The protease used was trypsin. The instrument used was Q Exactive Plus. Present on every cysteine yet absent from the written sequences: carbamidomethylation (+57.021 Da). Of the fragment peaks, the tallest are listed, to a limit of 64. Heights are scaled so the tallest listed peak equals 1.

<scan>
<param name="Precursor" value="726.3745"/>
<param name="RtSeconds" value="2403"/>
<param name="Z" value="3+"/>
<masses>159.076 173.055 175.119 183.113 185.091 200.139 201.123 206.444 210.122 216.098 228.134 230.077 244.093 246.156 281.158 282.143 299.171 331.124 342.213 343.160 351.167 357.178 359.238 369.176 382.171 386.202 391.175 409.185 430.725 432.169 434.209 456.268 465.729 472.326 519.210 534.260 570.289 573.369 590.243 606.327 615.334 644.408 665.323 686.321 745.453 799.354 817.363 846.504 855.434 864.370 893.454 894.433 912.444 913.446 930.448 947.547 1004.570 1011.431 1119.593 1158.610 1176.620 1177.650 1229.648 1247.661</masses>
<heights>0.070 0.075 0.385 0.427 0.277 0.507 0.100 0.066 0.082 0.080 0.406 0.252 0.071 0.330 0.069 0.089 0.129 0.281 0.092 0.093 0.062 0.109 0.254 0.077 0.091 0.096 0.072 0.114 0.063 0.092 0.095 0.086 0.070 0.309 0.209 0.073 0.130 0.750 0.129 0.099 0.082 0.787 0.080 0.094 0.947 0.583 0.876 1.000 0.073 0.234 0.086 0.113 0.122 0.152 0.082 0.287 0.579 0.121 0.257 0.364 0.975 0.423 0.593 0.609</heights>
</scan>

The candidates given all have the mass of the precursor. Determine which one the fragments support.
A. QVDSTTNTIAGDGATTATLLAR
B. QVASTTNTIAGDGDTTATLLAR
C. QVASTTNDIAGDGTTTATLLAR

C.

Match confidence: confident
Ions assigned: 159.076 -> internal AS, 173.055 -> internal GD, 175.119 -> y1, 200.139 -> a2, 210.122 -> b2-18, 216.098 -> internal TN, 228.134 -> b2, 230.077 -> internal ND, 244.093 -> internal AGD, 246.156 -> y2, 281.158 -> b3-18, 282.143 -> b3-17, 299.171 -> b3, 331.124 -> internal TND, 342.213 -> y3-17, 343.160 -> internal NDI, 357.178 -> internal DIAG, 359.238 -> y3, 369.176 -> b4-17, 386.202 -> b4, 432.169 -> internal TTND, 472.326 -> y4, 570.289 -> b6-18, 573.369 -> y5, 615.334 -> y13-18^2, 644.408 -> y6, 745.453 -> y7, 799.354 -> b8-18, 817.363 -> b8, 846.504 -> y8, 912.444 -> b9-18, 930.448 -> b9, 947.547 -> y9, 1004.570 -> y10, 1119.593 -> y11, 1158.610 -> y12-18, 1176.620 -> y12, 1229.648 -> y13-18, 1247.661 -> y13